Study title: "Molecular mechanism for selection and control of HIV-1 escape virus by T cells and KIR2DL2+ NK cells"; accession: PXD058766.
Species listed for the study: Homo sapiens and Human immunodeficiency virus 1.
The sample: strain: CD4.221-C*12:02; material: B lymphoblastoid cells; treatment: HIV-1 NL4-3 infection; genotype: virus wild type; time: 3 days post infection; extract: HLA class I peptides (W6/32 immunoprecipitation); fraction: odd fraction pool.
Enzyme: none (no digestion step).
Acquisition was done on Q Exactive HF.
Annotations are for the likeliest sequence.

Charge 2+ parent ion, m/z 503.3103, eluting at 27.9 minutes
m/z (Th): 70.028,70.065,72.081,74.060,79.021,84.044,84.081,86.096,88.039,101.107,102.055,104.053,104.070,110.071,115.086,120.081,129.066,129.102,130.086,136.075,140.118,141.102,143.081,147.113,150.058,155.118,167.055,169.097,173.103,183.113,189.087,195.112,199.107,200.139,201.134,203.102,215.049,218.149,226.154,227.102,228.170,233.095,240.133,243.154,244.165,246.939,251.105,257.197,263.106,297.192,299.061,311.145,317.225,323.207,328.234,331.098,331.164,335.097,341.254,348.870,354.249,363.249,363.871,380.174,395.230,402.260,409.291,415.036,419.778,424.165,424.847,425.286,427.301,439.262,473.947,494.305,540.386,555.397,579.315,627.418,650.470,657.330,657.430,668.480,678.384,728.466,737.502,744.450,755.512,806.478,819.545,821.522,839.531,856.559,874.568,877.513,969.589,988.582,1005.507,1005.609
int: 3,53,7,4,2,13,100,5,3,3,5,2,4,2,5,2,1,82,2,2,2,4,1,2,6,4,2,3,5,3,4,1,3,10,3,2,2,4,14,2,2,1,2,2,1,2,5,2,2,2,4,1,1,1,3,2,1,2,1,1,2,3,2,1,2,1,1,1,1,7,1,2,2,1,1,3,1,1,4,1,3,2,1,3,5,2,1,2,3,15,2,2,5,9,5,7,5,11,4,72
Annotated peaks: 150.058 [y1 +M], 251.105 [y2 +T], 579.315 [y5 +KIS], 678.384 [y6 +V], 806.478 [y7 +K], 877.513 [y8 +A], 439.262 [y8(2+)], 200.139 [b2 +KA], 328.234 [b3 +K], 427.301 [b4 +V], 555.397 [b5 +K], 668.480 [b6 +I], 755.512 [b7 +S], 856.559 [b8 +T], 233.095 [y2-18], 395.230 [y7-17(2+)], 183.113 [b2-17], 409.291 [b4-18], 650.470 [b6-18], 737.502 [b7-18], 839.531 [b8-17], 419.778 [b8-18(2+)], 101.107 [a1], 494.305 [prec-18(2+)], 1005.609 [prec], 72.081 [Imm-V], 74.060 [Imm-T], 84.081 [Imm-K-17], 86.096 [Imm-L/I], 104.053 [Imm-M]
Leading candidate: KAKVKISTM, very strong
PTMs: none
Mass error: +0.8 ppm
Share of listed intensity explained: 47%
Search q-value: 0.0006
From protein: Sodium channel and clathrin linker 1 (SCLT1, Q96NL6)
Location: 540-548
Species: Homo sapiens
Order not fixed by the main ion series: none